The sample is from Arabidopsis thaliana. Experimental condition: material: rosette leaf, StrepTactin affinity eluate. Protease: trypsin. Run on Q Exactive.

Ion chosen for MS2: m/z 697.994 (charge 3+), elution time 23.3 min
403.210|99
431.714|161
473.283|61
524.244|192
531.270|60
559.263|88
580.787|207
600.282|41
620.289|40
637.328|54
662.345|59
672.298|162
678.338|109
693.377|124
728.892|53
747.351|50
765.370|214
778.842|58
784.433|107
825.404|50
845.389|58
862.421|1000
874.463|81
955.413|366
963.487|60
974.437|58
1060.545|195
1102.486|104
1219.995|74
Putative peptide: GGDEKGGAPADFQPSFQGGGGR
How sure: 90%
Could also be: -
Mods: none; Explained intensity: 60%; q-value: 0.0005; Observed mass: 2090.960 Da
Ion assignments: y5 (403.21) | y9^2+ (431.71) | y6 (531.27) | b8 (672.30) | y7 (678.34) | y8-H2O (747.35) | y8 (765.37) | b17^2+ (845.39) | y9 (862.42) | b11 (955.41) | b12 (1102.49)